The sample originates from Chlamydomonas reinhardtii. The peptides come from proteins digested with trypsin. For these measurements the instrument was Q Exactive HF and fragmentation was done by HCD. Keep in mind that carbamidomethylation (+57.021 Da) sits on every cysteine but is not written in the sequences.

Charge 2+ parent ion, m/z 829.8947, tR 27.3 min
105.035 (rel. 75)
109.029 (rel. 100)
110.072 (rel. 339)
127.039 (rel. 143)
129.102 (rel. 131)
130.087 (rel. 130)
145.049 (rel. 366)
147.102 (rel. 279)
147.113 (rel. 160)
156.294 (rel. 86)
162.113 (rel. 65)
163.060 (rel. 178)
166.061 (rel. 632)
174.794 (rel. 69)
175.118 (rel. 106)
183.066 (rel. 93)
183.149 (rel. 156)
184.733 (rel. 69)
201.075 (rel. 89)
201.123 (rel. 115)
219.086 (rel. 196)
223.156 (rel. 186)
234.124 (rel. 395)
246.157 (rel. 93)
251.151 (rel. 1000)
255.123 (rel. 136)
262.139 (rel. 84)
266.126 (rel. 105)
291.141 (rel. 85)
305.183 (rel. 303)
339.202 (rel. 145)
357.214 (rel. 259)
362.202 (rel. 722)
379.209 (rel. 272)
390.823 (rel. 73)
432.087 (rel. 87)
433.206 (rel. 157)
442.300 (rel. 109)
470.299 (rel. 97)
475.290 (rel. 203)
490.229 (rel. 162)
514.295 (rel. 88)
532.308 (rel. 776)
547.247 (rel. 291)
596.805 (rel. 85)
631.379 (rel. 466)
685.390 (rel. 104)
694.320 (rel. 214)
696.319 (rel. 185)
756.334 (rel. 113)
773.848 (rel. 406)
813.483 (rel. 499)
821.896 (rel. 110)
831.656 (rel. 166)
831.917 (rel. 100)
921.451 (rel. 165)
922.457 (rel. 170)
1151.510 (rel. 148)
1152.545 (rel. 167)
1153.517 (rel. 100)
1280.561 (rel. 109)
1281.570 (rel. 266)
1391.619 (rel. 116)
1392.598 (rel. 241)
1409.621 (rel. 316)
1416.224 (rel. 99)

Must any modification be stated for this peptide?
No, there is none to report.

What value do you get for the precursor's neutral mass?
Mass (neutral) 1657.775 Da, computed as (m/z − 1.00728) × 2.

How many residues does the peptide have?
Number of residues: 17.

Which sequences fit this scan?
IHQEETGGLFGGGGGDK (99%)

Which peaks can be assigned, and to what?
b2+ at 251.151, Imm-H at 110.072, y7+ at 547.247, b3+ at 379.209, y8+ at 694.320, a2+ at 223.156, y15-NH3++ at 696.319, y11+ 13C at 922.457, b11-NH3+ at 1152.545, y11+ at 921.451, y6+ at 490.229, y1+ at 147.113, y5+ at 433.206, y13+ at 1151.510, y1-H2O+ at 129.102, y1-NH3+ at 130.087, y15-NH3+ at 1391.619, y14+ at 1280.561, y2+ at 262.139

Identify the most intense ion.
The m/z 251.151 peak is b2+, meaning the first 2 residues (IH), charge 1+.